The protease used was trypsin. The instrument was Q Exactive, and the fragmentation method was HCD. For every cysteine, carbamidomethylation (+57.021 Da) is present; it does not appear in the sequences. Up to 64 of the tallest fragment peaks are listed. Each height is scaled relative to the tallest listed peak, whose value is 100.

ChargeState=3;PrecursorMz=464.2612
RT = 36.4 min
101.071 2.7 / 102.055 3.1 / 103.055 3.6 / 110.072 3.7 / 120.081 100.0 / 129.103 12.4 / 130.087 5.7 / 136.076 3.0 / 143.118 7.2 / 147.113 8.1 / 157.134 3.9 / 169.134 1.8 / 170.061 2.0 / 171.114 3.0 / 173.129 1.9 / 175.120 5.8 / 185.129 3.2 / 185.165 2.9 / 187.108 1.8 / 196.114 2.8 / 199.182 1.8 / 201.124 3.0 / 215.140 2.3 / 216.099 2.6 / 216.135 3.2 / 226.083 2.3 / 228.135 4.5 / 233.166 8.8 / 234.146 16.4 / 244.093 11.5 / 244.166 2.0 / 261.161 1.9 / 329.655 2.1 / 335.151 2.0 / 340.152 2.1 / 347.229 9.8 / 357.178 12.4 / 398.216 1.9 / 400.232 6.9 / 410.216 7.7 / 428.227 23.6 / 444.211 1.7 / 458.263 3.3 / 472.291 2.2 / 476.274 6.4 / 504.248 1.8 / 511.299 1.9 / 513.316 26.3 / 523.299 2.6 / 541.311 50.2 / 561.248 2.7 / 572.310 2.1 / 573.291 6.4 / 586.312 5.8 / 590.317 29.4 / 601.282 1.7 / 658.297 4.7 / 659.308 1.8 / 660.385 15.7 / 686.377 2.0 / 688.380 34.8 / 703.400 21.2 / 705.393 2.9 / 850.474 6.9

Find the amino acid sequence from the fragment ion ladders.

A precursor at m/z 464.2612 with charge 3+ means a neutral mass of 1389.762 Da.

y ions read from the C-terminal end; the starting point is water plus a proton (19.018):
y1 147.113: +128.095 = K
y2 234.146: +87.033 = S
y3 347.229: +113.083 = L/I
y4 476.274: +129.045 = E
y5 590.317: +114.043 = N
y6 703.400: +113.083 = L/I
y7 850.474: +147.074 = F
Intact peptide (MH+) less the final y ion: 540.30 = an unread stretch

Reading from the N-terminal end, the b series starts at a proton (1.007):
b(n) 428.227: +427.220 = an unread stretch
b(n) 541.311: +113.084 = L/I
b(n) 688.380: +147.069 = F

Combined: <gap 427.220>LFLNELSK. These steps give only the mass of each gap. Any L could be I.

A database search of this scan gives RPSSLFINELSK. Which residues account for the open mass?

427.220 = RPSS (calculated 427.218)
Its calculated mass is 1389.762 Da, and the precursor gives 1389.762.

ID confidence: almost certain, 99%
Matched peaks: 102.055 immonium E, 120.081 immonium F, 129.103 y1-H2O, 130.087 y1-NH3, 147.113 y1, 173.129 int SL-CO, 201.124 int SL, 216.099 int NE-CO, 216.135 y2-H2O, 226.083 int NE-H2O, 228.135 int IN, 233.166 int LF-CO, 234.146 y2, 244.093 int NE, 261.161 int LF, 347.229 y3, 357.178 int INE, 400.232 a4, 410.216 b4-H2O, 428.227 b4, 444.211 int NELS, 458.263 y4-H2O, 476.274 y4, 504.248 int FINE, 513.316 a5, 523.299 b5-H2O, 541.311 b5, 572.310 y5-H2O, 573.291 y5-NH3, 590.317 y5, 660.385 a6, 686.377 y6-NH3, 688.380 b6, 703.400 y6, 850.474 y7